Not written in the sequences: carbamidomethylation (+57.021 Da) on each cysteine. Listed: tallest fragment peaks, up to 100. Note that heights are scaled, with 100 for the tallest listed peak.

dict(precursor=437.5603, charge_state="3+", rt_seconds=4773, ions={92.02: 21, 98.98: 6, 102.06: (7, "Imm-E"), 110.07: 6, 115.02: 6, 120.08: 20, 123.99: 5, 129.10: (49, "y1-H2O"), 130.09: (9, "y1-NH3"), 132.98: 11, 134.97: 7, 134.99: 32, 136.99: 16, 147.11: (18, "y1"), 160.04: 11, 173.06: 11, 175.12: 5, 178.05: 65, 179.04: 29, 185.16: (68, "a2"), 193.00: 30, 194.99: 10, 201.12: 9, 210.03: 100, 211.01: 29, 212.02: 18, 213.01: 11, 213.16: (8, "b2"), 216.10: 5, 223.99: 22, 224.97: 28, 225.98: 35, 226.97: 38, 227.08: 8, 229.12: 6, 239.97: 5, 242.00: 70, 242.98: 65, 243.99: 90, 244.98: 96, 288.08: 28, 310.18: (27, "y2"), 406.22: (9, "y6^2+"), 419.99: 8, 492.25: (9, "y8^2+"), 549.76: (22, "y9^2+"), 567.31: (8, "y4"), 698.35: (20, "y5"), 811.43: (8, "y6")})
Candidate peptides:
1. VIDGDLMKEYK - very high
Formula: C58H95N13O19S; Calculated mass: 1309.6588 Da; Error: +0.2 ppm; Matched intensity: 21%

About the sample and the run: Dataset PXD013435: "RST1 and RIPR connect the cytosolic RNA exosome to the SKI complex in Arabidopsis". Taxon: Arabidopsis thaliana. Digested with trypsin. Spectrometer: Q Exactive.